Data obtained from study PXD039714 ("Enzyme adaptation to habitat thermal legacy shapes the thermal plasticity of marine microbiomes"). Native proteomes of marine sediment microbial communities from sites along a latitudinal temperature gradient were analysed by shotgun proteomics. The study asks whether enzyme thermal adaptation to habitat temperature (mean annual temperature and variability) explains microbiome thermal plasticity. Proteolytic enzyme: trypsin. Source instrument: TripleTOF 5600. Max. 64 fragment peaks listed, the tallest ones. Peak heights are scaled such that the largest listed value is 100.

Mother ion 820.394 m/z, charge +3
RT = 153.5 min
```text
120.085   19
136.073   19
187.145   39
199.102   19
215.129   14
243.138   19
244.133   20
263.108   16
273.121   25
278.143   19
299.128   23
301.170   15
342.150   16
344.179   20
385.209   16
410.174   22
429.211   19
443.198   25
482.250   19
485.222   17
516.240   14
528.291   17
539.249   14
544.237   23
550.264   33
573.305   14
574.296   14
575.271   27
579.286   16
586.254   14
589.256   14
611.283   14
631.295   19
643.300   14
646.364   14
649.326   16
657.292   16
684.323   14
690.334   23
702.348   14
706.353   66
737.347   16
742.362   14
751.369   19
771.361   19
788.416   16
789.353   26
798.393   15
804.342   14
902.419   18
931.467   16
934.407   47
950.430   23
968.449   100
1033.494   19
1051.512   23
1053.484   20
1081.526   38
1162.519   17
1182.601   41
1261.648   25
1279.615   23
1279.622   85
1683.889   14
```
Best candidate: TLEETGGTYVEPTIFDGVSNAMK
Certainty: confident, 99%
Next best: none
PTMs: none
Molecular formula: C107H167N25O39S
Calculated monoisotopic mass: 2458.1574 Da
Bonds covered: 11 of 22
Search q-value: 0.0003
Precursor neutral mass: 2458.160 Da
Stretches of unproven order: T1-E3, E4-G6, G7-T8, Y9-V10, F15-D16, S19-K23
Labelled peaks: 136.073 (immonium Y), 187.145 (a(2)), 273.121 (SNA internal), 344.179 (b(3)), 550.264 (y(5)), 631.295 (b(6)), 649.326 (y(6)), 706.353 (y(7)), 771.361 (b(8)-H2O), 789.353 (b(8)), 804.342 (y(8)-NH3), 934.407 (b(9)-H2O), 950.430 (y(9)-H2O), 968.449 (y(9)), 1033.494 (b(10)-H2O), 1051.512 (b(10)), 1081.526 (y(10)), 1162.519 (b(11)-H2O), 1182.601 (y(11)), 1261.648 (y(12)-H2O), 1279.622 (y(12))